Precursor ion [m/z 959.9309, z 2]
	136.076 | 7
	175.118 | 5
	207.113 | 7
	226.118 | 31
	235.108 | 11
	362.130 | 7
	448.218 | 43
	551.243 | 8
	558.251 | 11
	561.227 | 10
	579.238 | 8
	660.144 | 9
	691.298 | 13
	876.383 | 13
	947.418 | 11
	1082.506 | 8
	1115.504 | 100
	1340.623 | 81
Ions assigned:
175.118  y1 +R
448.218  y4 +GSE
691.298  y7 +AGD
876.383  y9 +GQ
947.418  y10 +A
1115.504  y12 +PA
558.251  y12 2+
1340.623  y14 +PQ
235.108  b2 +YA
579.238  b6
561.227  b6-H2O
1082.506  b12-H2O
207.113  a2
551.243  a6
226.118  PQ internal
136.076  imm Y
Shortlist:
#1 YAAGSEPQPAAGQAGDGSER, 90%
Modifications: none
Chemical formula: C78H119N25O32
Monoisotopic mass: 1917.8453 Da
Explained intensity: 96%
Bonds covered: 8 of 19
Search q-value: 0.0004
Protein: Uncharacterized protein (PANT1444_LOCUS541, A0A7S0DVW7)
Location: 1-20
Taxon: Phaeocystis antarctica
Observed mass: 1917.847 Da
Residues whose order the peaks leave open: Y1-A2, A3-E6, P7-Q8, P9-A10, G12-Q13, A14-D16, G17-E19

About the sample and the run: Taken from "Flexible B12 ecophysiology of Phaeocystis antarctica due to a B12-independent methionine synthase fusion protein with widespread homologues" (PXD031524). Sample source (organism): Phaeocystis antarctica. The proteins were cleaved with trypsin. Acquisition instrument: Q Exactive.